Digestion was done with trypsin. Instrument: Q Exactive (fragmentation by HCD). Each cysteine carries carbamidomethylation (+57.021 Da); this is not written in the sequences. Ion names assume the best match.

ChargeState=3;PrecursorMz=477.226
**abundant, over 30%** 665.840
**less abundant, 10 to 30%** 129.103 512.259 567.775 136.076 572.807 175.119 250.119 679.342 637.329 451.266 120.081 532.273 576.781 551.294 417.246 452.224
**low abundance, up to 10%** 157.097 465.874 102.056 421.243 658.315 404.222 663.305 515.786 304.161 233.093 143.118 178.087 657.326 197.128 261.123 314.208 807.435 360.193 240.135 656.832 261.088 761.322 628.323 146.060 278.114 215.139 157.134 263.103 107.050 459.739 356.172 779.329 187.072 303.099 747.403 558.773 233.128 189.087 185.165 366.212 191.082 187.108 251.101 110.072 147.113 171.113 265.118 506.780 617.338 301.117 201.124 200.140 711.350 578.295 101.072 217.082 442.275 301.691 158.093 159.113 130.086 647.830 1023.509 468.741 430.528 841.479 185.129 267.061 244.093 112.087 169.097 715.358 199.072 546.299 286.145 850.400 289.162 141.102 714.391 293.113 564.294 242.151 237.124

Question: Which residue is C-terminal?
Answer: Arginine, written R.

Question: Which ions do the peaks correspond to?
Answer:
m/z 175.119: y1 +R
m/z 304.161: y2 +E
m/z 417.246: y3 +I
m/z 532.273: y4 +D
m/z 679.342: y5 +F
m/z 807.435: y6 +K
m/z 404.222: y6++
m/z 468.741: y7++ +E
m/z 1023.509: y8 +S
m/z 512.259: y8++
m/z 576.781: y9++ +E
m/z 658.315: y10++ +Y
m/z 278.114: b2 +NY
m/z 158.093: y1-NH3
m/z 459.739: y7-H2O++
m/z 567.775: y9-H2O++
m/z 261.088: b2-NH3
m/z 250.119: a2
m/z 102.056: imm E
m/z 112.087: imm R-NH3
m/z 120.081: imm F
m/z 136.076: imm Y

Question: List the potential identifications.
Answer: NYESEKFDIER [0.99]

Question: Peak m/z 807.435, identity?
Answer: The peak at m/z 807.435 is y6: the last 6 residues (KFDIER), charge 1+.